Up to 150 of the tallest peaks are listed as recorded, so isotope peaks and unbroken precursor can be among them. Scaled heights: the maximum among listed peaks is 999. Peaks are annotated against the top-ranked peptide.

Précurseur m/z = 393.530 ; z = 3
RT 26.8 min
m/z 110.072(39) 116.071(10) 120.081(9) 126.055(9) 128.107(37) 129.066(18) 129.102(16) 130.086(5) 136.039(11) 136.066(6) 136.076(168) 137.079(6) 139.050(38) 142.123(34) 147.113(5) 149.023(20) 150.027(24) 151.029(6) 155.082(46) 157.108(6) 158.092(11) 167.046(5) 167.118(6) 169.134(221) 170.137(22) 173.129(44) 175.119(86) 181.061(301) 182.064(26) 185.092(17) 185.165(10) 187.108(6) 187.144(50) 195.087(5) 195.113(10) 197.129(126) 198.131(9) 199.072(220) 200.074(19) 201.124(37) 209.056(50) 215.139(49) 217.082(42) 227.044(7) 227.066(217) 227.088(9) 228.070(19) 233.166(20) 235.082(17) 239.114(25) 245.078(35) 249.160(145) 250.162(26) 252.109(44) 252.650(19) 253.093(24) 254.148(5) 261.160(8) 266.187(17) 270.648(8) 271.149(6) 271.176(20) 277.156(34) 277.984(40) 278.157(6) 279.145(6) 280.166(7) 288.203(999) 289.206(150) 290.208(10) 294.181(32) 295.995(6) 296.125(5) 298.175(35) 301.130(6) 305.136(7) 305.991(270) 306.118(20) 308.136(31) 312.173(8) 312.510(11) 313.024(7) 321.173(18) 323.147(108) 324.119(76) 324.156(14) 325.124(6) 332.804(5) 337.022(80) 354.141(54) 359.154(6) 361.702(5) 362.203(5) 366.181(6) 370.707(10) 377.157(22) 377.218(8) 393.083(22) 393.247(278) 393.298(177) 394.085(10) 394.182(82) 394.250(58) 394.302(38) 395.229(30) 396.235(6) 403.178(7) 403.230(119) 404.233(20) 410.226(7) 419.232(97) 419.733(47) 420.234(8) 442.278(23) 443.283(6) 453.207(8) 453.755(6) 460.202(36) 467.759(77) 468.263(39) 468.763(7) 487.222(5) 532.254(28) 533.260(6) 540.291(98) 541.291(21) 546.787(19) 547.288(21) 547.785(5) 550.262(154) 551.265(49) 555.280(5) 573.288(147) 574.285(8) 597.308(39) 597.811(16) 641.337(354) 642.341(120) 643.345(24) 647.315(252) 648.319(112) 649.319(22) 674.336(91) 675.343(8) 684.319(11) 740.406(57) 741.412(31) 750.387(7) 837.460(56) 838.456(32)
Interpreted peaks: 175.119 (y1) | 288.203 (y2) | 403.230 (y3) | 540.291 (y4) | 270.648 (y4 2+) | 641.337 (y5) | 321.173 (y5 2+) | 740.406 (y6) | 370.707 (y6 2+) | 837.460 (y7) | 419.232 (y7 2+) | 467.759 (y8 2+) | 312.173 (y8 3+) | 245.078 (b2) | 157.108 (y1-H2O) | 158.092 (y1-NH3) | 271.176 (y2-NH3) | 361.702 (y6-H2O 2+) | 410.226 (y7-H2O 2+) | 227.066 (b2-H2O) | 324.119 (b3-H2O) | 217.082 (a2) | 167.118 (int(PP-CO)) | 169.134 (int(PV-CO)) | 173.129 (int(VT-CO)) | 195.113 (int(PP)) | 197.129 (int(PV)) | 201.124 (int(VT)) | 239.114 (int(TH)) | 253.093 (int(HD)) | 280.166 (int(PVT-H2O)) | 294.181 (int(PPV)) | 298.175 (int(PVT)) | 354.141 (int(THD)) | 395.229 (int(PPVT)) | 453.207 (int(VTHD)) | 550.262 (int(PVTHD)) | 647.315 (int(PPVTHD)) | 110.072 (H immonium) | 170.137 (int(PV-CO) isotope) | 198.131 (int(PV) isotope) | 228.070 (b2-H2O isotope) | 271.149 (y4 2+ isotope) | 289.206 (y2 isotope) | 290.208 (y2 2nd isotope) | 325.124 (b3-H2O isotope) | 396.235 (int(PPVT) isotope) | 404.233 (y3 isotope) | 419.733 (y7 2+ isotope) | 420.234 (y7 2+ 2nd isotope) | 468.263 (y8 2+ isotope) | 468.763 (y8 2+ 2nd isotope) | 541.291 (y4 isotope) | 551.265 (int(PVTHD) isotope) | 642.341 (y5 isotope) | 643.345 (y5 2nd isotope) | 648.319 (int(PPVTHD) isotope) | 649.319 (int(PPVTHD) 2nd isotope) | 741.412 (y6 isotope) | 838.456 (y7 isotope)
Assignment: Q[Deamidated]DPPVTHDLR
Confidence in the match: almost certain, 99%
Runners-up: -
Molecular formula: C50H79N15O18
Calculated mass: 1177.5728 Da
Bond coverage: 8 of 9
Protein's organism: Homo sapiens

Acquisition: The sample was taken from Homo sapiens. Digestion of the proteins employed trypsin. Ion dissociation was performed by HCD.